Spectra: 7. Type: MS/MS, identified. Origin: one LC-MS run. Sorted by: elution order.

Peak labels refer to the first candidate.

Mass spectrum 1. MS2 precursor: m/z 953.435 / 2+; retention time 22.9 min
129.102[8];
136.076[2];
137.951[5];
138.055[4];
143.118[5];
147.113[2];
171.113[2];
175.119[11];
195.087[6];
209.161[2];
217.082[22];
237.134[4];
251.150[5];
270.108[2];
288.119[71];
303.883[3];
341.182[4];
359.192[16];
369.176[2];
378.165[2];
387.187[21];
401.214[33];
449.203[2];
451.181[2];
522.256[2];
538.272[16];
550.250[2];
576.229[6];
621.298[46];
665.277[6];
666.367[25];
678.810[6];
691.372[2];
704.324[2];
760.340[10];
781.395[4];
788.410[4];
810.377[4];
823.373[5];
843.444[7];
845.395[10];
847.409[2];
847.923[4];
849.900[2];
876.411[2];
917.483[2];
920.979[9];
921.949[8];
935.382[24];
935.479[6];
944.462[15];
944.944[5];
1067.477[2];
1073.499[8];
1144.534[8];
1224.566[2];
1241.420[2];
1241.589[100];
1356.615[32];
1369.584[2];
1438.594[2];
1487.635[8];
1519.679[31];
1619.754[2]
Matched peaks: y(1) (175.119), y(3) (401.214), y(4) (538.272), y(5) (666.367), y(6) (781.395), y(7) (944.462), y(8) (1073.499), y(9) (1144.534), y(10) (1241.589), y(10)++ (621.298), y(11) (1356.615), y(11)++ (678.810), y(12) (1519.679), y(12)++ (760.340), y(14)++ (845.395), b(2) (217.082), b(3) (288.119), b(4) (387.187), b(5) (550.250), b(6) (665.277), y(10)-NH3 (1224.566), b(3)-H2O (270.108), b(4)-H2O (369.176), b(13)-H2O (1487.635), a(4) (359.192), a(5) (522.256), internal AV-CO (143.118), internal AV (171.113), internal VYD (378.165), internal DAVY (449.203), internal PAEYD (576.229), internal PAEYDK (704.324), imm Y (136.076)
Rank 1: TDAVYDPAEYDKHPER - 0.99
Monoisotopic mass: 1904.8541 Da
Intensity explained: 79%
Backbone bonds with an ion: 13 of 15
Order not fixed by the main ion series: T1-D2, P14-E15

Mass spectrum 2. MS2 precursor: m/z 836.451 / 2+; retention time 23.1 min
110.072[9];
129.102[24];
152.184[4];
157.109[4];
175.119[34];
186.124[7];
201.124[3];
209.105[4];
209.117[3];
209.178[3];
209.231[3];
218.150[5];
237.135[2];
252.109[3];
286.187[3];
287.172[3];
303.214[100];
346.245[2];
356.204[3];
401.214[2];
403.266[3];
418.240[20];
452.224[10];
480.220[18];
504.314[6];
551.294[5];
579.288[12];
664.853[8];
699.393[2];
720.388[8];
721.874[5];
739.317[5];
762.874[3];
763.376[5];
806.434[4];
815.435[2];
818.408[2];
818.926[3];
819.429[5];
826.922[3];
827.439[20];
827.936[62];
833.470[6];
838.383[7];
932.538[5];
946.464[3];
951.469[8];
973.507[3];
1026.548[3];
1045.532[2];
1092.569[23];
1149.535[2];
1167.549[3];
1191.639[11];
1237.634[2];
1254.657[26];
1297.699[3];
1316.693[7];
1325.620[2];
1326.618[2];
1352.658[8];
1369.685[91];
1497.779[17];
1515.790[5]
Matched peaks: y(1) (175.119), y(2) (303.214), y(3) (418.240), y(9) (973.507), y(12) (1316.693), y(14) (1515.790), b(3) (356.204), b(6) (699.393), b(10) (1026.548), b(12) (1254.657), b(13) (1369.685), b(14) (1497.779), y(1)-H2O (157.109), y(2)-NH3 (286.187), y(3)-NH3 (401.214), b(12)-NH3 (1237.634), b(13)-NH3 (1352.658), p-H2O++ (827.439), p-NH3++ (827.936)
Rank 1: RAQPFVAAANIDDKR - 0.99
Monoisotopic mass: 1670.8853 Da
Intensity explained: 62%
Backbone bonds with an ion: 7 of 14
Order not fixed by the main ion series: A2-Q3, P4-V6, A7-N10, I11-D12

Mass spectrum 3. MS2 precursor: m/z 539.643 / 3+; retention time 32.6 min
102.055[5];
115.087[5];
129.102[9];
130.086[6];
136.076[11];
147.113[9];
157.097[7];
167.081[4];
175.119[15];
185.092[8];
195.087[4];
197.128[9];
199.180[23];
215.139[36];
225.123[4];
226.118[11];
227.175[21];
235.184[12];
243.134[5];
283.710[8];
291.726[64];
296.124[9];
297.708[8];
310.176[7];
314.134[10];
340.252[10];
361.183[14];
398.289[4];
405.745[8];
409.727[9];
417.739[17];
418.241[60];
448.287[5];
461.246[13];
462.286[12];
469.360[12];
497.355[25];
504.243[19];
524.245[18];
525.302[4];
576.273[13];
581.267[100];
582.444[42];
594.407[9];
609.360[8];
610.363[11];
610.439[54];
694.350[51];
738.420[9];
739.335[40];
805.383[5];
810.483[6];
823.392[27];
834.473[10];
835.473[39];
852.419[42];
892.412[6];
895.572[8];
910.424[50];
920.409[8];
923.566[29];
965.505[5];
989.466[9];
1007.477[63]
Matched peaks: y(1) (175.119), y(3) (361.183), y(4) (524.245), y(5) (581.267), y(6) (694.350), y(7) (823.392), y(8) (910.424), y(9) (1007.477), y(9)++ (504.243), b(3) (398.289), b(4) (497.355), b(5) (610.439), b(8) (923.566), b(8)++ (462.286), y(7)-H2O (805.383), y(8)-H2O (892.412), y(9)-H2O (989.466), a(4) (469.360), a(5) (582.444), a(8) (895.572), internal PS-CO (157.097), internal PS-H2O (167.081), internal PS (185.092), internal EL-CO (215.139), internal EL-H2O (225.123), internal EL (243.134), internal PSE-H2O (296.124), internal PSE (314.134), imm E (102.055), imm Y (136.076)
Rank 1: RKLVIPSELGYGER - 0.99
Monoisotopic mass: 1615.9046 Da
Intensity explained: 56%
Backbone bonds with an ion: 10 of 13
Order not fixed by the main ion series: R1-L3, G12-E13

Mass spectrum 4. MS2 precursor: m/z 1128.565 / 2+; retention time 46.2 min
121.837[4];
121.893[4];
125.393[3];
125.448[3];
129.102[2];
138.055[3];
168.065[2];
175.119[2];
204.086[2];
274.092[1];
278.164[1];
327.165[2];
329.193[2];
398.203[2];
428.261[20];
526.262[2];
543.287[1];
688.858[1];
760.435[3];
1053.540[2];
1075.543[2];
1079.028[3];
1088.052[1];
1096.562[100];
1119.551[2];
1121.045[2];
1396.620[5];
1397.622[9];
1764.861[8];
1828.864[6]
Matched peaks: y(1) (175.119), y(3) (329.193), y(4) (428.261), y(5) (543.287), y(12)++ (688.858), b(4) (327.165), b(5) (398.203), b(7) (526.262), b(19) (1828.864), b(19)-CH4SO (1764.861), p-CH4SO++ (1096.562), p-H2O++ (1119.551)
Rank 1: [Acetyl]-AAAAAAGAGPEM[Oxidation]VRGQVFDVGPR - 0.90
Monoisotopic mass: 2255.1117 Da
Intensity explained: 74%
Backbone bonds with an ion: 8 of 22
Order not fixed by the main ion series: A1-A4, A6-G7, A8-E11, M12-F18, G21-P22

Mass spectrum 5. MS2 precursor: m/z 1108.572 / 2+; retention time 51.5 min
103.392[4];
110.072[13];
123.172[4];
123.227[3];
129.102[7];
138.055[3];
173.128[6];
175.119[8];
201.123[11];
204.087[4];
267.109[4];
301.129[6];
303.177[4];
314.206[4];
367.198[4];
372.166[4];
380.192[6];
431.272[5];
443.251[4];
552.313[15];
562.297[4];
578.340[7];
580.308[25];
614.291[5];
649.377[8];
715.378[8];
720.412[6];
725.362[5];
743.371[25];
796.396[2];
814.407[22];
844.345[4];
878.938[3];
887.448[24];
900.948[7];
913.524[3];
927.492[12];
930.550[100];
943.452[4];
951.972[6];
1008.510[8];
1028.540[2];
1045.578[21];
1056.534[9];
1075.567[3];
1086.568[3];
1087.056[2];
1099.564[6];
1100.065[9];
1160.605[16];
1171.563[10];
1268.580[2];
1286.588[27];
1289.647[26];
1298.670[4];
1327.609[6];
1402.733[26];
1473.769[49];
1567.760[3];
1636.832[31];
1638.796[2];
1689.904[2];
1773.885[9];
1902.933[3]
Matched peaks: y(1) (175.119), y(2) (303.177), y(3) (431.272), y(4) (578.340), y(5) (649.377), y(6) (720.412), y(8) (930.550), y(9) (1045.578), y(10) (1160.605), y(11) (1289.647), y(12) (1402.733), y(13) (1473.769), y(14) (1636.832), y(15) (1773.885), y(15)++ (887.448), y(16) (1902.933), y(16)++ (951.972), y(17)++ (1008.510), b(2) (201.123), b(3) (314.206), b(4) (443.251), b(5) (580.308), b(6) (743.371), b(7) (814.407), b(8) (927.492), b(9) (1056.534), b(10) (1171.563), b(11) (1286.588), b(14) (1567.760), b(15) (1638.796), y(8)-NH3 (913.524), y(15)-NH3++ (878.938), y(16)-NH3++ (943.452), b(5)-H2O (562.297), b(6)-H2O (725.362), b(7)-H2O (796.396), b(11)-H2O (1268.580), a(2) (173.128), a(5) (552.313), a(6) (715.378), a(9) (1028.540), p-H2O++ (1099.564), p-NH3++ (1100.065), internal EH (267.109), internal HY (301.129), internal HYA (372.166), internal LEH (380.192), imm H (110.072)
Rank 1: TVLEHYALEDDPLAAFKQR - 0.99
Monoisotopic mass: 2215.1273 Da
Intensity explained: 90%
Backbone bonds with an ion: 16 of 18
Order not fixed by the main ion series: T1-V2, P12-L13

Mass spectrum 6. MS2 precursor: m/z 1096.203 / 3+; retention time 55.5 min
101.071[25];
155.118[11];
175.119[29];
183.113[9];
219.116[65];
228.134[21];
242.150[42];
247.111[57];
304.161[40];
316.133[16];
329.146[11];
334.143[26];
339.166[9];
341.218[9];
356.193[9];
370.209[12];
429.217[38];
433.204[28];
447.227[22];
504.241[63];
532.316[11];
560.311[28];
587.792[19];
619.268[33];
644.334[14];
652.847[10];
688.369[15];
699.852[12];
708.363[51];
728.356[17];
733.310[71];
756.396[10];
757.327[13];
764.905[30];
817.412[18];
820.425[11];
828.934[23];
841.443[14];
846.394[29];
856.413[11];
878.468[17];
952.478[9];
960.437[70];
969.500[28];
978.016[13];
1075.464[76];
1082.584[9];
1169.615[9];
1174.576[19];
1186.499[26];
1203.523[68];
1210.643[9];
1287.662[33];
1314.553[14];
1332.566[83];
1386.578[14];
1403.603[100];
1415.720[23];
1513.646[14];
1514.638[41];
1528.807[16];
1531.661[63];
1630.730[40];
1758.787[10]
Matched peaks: y(1) (175.119), y(2) (304.161), y(3) (433.204), y(4) (504.241), y(5) (619.268), y(6) (733.310), y(7) (846.394), y(8) (960.437), y(9) (1075.464), y(10) (1203.523), y(11) (1332.566), y(12) (1403.603), y(13) (1531.661), y(14) (1630.730), y(15) (1758.787), b(2) (247.111), b(3) (334.143), b(4) (447.227), b(5) (560.311), b(6) (688.369), b(7) (817.412), b(10) (1174.576), b(10)++ (587.792), b(11) (1287.662), b(11)++ (644.334), b(12) (1415.720), b(12)++ (708.363), b(13) (1528.807), b(13)++ (764.905), b(14)++ (828.934), b(15)++ (878.468), b(17)++ (978.016), y(10)-NH3 (1186.499), y(11)-H2O (1314.553), y(12)-NH3 (1386.578), y(13)-H2O (1513.646), y(13)-NH3 (1514.638), y(13)-H2O++ (757.327), b(2)-CH4SO (183.113), b(3)-H2O (316.133), b(4)-H2O (429.217), b(12)-NH3++ (699.852), b(13)-NH3++ (756.396), b(14)-NH3++ (820.425), b(17)-NH3++ (969.500), a(2) (219.116), a(5) (532.316), internal QV (228.134), internal LQ (242.150), internal QAE (329.146), internal LQV (341.218), internal QVQ (356.193), internal QLQ (370.209), imm Q (101.071)
Rank 1: M[Oxidation]VSLLQEKNDLQLQVQAEQDNLNDAEER - 0.99
Monoisotopic mass: 3285.5783 Da
Intensity explained: 94%
Backbone bonds with an ion: 24 of 27
Order not fixed by the main ion series: M1-V2, K8-D10

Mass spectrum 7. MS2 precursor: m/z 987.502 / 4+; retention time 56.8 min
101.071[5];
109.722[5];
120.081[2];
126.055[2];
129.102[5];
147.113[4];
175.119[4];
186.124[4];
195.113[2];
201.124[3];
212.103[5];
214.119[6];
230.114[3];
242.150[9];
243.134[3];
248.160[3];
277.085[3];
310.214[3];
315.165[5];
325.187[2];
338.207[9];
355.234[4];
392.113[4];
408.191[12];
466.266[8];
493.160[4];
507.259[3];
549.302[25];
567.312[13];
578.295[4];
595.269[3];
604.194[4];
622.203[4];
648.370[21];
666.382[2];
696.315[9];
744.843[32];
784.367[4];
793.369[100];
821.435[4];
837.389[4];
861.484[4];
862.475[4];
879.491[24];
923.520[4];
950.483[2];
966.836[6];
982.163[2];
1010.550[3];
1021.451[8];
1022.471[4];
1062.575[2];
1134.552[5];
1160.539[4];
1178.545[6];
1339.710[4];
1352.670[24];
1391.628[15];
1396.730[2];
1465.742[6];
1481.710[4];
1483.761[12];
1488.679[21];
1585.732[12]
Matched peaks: y(1) (147.113), y(2) (248.160), y(3) (408.191), y(4) (507.259), y(5) (578.295), y(9) (1021.451), y(10) (1134.552), y(12) (1391.628), y(12)++ (696.315), y(13) (1488.679), y(13)++ (744.843), y(14) (1585.732), y(14)++ (793.369), b(3) (338.207), b(4) (466.266), b(5) (567.312), b(6) (666.382), b(8) (879.491), y(1)-H2O (129.102), y(14)-H2O++ (784.367), y(22)-H2O++ (1178.545), b(5)-H2O (549.302), b(6)-H2O (648.370), b(8)-H2O (861.484), b(29)-NH3++ (1483.761), a(3) (310.214), internal VN-CO (186.124), internal PP (195.113), internal TV (201.124), internal QT-H2O (212.103), internal VN (214.119), internal QT (230.114), internal LQ (242.150), internal LE (243.134), internal TVN (315.165), internal LLQ (355.234), imm Q (101.071)
Rank 1: [Gln->pyro-Glu]-QLLQTVNVPIIDGAKEVSSLEGSPPPC[Carbamidomethyl]LGQEEAVC[Carbamidomethyl]TK - 0.90
Monoisotopic mass: 3945.9704 Da
Intensity explained: 78%
Backbone bonds with an ion: 15 of 36
Order not fixed by the main ion series: Q1-L3, N7-V8, P9-S23, P26-C27, G29-E32
Another precursor seems to contribute: M[Oxidation]EDTEPFSAELLSAMMR (2+, m/z 987.44): y(1) (175.119), b(2) (277.085), b(3) (392.113), b(4) (493.160), y(5) (595.269), b(5) (622.203), y(7) (821.435), y(8) (950.483), y(12) (1352.670), y(13) (1481.710)

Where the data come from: Origin (species): Homo sapiens. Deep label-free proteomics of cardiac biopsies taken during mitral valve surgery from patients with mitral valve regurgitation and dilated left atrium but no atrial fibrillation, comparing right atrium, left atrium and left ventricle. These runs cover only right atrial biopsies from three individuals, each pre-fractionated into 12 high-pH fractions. Sample conditions: material: right atrium biopsy; clinical group: mitral valve regurgitation; fraction: 10. Protease for the digest: trypsin. Note that the data were acquired on Q Exactive with HCD fragmentation.